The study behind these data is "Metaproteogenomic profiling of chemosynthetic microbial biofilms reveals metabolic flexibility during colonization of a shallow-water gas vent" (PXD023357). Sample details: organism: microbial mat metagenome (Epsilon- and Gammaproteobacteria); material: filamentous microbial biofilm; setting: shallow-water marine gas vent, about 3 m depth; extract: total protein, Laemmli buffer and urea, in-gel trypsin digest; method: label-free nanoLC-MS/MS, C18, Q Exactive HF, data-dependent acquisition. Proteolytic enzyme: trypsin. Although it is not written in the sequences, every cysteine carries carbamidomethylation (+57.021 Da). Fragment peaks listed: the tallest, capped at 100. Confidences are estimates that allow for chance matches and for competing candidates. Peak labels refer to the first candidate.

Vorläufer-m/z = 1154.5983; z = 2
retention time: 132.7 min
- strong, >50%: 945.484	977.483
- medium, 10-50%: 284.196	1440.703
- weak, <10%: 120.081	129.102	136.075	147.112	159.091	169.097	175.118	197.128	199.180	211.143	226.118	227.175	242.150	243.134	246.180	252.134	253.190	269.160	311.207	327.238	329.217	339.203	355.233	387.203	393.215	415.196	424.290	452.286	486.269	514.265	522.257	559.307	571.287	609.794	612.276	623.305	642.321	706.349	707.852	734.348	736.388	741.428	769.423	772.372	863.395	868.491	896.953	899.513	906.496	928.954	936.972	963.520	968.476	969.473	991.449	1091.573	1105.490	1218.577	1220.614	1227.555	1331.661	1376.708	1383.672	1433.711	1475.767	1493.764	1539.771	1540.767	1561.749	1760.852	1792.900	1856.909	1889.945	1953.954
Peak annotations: y1 +K (147.112), y2 +V (246.180), y3 +M(ox) (393.215), y4 +E (522.257), y5 +T (623.305), y6 +L (736.388), y8 +GL (906.496), y9 +G (963.520), y10 +Q (1091.573), y11 +E (1220.614), y12 +Y (1383.672), y13 +G (1440.703), y14 +V (1539.771), y17 +PGY (1856.909), y17(2+) (928.954), y18 +P (1953.954), y18(2+) (977.483), b2 +LI (227.175), b3 +G (284.196), b4 +A (355.233), b5 +P (452.286), b8 +PGY (769.423), b9 +V (868.491), y1-H2O (129.102), y3-CH4SO (329.217), y5-CH4SO (559.307), y9-CH4SO (899.513), y13-CH4SO (1376.708), y14-CH4SO (1475.767), y17-CH4SO (1792.900), y17-CH4SO(2+) (896.953), y18-CH4SO(2+) (945.484), y18-H2O(2+) (968.476), a2 (199.180), a4 (327.238), a5 (424.290), a8 (741.428), internal AP (169.097), internal GAP (226.118), internal IGA (242.150), internal PPG (252.134), internal IGAP (339.203), internal PPGY (415.196), internal PPGYV (514.265), internal PPGYVG (571.287), Imm-Y (136.075), y14 13C (1540.767)
Potential peptides:
1) LIGAPPGYVGYEQGGLLTEM(ox)VK (99%)
Modified residues: oxidation on M20 | Molecular formula: C105H166N24O32S | Monoisotopic mass: 2307.1821 Da | Mass error: -0.0 ppm | Explained intensity: 83% | Bonds covered: 17 of 21 | Precursor neutral mass: 2307.182 Da